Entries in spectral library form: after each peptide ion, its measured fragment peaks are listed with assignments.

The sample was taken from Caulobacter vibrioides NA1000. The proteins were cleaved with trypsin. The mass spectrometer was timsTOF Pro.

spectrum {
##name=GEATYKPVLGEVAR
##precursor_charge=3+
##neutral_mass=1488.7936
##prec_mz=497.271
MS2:
229.125(9%) [y2-NH3]
238.113(16%)
245.612(12%)
265.119(29%)
276.159(14%)
282.138(12%)
283.176(11%)
306.156(11%)
342.184(15%)
345.226(15%) [y3]
345.581(12%)
361.587(9%)
368.084(14%)
371.619(15%)
386.683(13%)
393.215(10%) [int(TYK)]
409.725(9%)
415.889(14%)
418.169(9%)
426.123(12%)
432.142(13%)
448.754(12%)
451.734(18%)
452.731(14%)
453.235(28%)
458.249(13%)
464.705(13%)
474.181(9%)
474.266(14%) [y4]
487.584(16%)
500.284(11%)
512.298(11%)
512.893(10%)
531.292(36%) [y5]
531.323(10%)
539.225(9%)
539.266(16%)
543.270(14%)
545.277(10%)
601.186(12%)
617.351(10%)
627.341(10%) [y6-NH3]
642.330(9%)
642.360(19%)
650.333(9%)
652.372(17%) [y12^2]
661.342(20%)
667.395(9%)
675.305(12%)
685.391(9%)
689.335(10%)
701.433(14%)
743.442(9%) [y7]
744.448(11%)
783.445(9%)
840.449(13%)
840.490(100%) [y8]
891.325(10%)
903.451(24%)
951.455(10%)
968.587(29%) [y9]
998.510(21%)
1120.441(9%)
1237.620(36%)
}
Conf.: very strong